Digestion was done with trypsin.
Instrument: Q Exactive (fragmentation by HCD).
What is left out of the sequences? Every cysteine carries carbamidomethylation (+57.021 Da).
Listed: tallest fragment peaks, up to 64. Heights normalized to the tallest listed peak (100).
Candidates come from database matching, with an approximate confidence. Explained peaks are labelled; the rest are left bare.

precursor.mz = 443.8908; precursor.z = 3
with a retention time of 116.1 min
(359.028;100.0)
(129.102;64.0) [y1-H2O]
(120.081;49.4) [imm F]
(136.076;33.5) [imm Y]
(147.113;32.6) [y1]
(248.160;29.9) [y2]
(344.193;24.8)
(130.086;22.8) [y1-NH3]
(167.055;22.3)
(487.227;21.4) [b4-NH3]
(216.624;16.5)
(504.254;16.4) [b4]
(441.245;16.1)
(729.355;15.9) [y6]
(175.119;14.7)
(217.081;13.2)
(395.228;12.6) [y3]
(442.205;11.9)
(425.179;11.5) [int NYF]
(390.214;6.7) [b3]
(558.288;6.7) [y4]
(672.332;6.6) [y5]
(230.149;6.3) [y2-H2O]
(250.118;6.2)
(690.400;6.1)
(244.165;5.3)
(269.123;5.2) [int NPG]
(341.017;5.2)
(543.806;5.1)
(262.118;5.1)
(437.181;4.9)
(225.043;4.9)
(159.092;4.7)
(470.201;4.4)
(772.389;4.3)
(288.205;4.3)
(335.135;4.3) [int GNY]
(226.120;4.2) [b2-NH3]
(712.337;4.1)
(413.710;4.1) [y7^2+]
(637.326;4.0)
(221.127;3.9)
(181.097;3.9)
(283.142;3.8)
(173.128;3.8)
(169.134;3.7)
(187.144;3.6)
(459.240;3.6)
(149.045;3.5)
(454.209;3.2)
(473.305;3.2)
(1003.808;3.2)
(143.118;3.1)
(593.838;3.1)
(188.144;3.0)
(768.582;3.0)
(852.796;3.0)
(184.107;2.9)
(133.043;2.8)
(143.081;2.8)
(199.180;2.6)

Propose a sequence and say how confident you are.
KNFNPGNYFTK
Estimated probability: 0.99
Lower-ranked matches: n/a

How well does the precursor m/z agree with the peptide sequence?
Theory gives m/z 443.8911; the error is then -0.6 ppm.